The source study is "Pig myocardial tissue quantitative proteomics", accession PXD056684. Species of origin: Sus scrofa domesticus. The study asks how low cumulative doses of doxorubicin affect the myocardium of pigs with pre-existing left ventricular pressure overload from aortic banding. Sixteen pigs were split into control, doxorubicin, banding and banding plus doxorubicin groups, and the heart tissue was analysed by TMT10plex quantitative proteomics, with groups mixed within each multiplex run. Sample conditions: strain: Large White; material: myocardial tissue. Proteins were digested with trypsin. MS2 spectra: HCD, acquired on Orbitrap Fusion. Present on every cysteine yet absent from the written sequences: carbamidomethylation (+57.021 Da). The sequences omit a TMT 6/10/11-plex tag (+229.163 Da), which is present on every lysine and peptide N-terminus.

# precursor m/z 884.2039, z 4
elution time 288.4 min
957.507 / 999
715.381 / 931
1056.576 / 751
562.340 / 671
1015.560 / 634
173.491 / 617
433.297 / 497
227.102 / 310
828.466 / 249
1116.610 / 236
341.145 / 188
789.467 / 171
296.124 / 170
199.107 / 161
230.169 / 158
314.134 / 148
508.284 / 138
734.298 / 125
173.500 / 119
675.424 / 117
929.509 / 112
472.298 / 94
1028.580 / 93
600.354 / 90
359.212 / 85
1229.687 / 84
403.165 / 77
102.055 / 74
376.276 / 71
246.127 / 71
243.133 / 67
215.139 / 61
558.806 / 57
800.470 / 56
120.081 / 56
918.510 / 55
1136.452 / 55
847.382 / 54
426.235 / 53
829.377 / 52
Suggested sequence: ELQDIEVPESFSGELECIITPENIEGK (99%)
Modifications: only the fixed ones | Calculated mass: 3532.7900 Da | Explained intensity: 87% | Backbone bonds with an ion: 16 of 26
Peak labels:
m/z 957.507: b6+
m/z 715.381: b4+
m/z 1056.576: b7+
m/z 562.340: y3+
m/z 1015.560: y7+
m/z 433.297: y2+
m/z 227.102: internal PE
m/z 828.466: b5+
m/z 1116.610: y8+
m/z 341.145: internal PEN
m/z 789.467: y5+
m/z 296.124: internal PES-H2O
m/z 199.107: internal TP
m/z 230.169: intact tag
m/z 314.134: internal PES
m/z 508.284: y7++
m/z 675.424: y4+
m/z 929.509: a6+
m/z 472.298: b2+
m/z 1028.580: a7+
m/z 600.354: b3+
m/z 359.212: b1+
m/z 1229.687: y9+
m/z 403.165: internal LEC
m/z 102.055: imm. E
m/z 376.276: y1+
m/z 243.133: internal IE
m/z 215.139: internal IT
m/z 558.806: y8++
m/z 800.470: a5+
m/z 120.081: imm. F
m/z 918.510: y6+